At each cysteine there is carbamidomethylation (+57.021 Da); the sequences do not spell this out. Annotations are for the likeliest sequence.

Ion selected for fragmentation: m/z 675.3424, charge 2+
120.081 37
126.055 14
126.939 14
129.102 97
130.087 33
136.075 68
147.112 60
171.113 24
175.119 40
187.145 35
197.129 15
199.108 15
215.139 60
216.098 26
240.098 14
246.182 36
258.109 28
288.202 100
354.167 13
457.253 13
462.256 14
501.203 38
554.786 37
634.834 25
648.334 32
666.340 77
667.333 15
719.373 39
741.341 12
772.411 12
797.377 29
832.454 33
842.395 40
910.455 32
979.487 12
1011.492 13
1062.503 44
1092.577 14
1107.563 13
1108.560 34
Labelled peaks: 129.102 [y1-H2O], 130.087 [y1-NH3], 147.112 [y1], 240.098 [b2-H2O], 246.182 [y2], 258.109 [b2], 354.167 [b3-NH3], 462.256 [y4], 501.203 [b4-NH3], 648.334 [y5], 666.340 [precursor-H2O^2+], 719.373 [y6], 832.454 [y7], 979.487 [y8], 1092.577 [y9]
Top hit: QEIM[+15.9949]LAWSEVK 99%
Modifications: oxidation on M4 | Chemical formula: C60H96N14O19S | Theoretical neutral mass: 1348.6697 Da | Explained intensity: 41% | Bonds covered: 8 of 10 | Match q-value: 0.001 | Neutral mass: 1348.670 Da | Residues the ladder does not order: Q1-E2, S8-E9

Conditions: Proteins were cut into peptides with trypsin. The fragments were produced by HCD.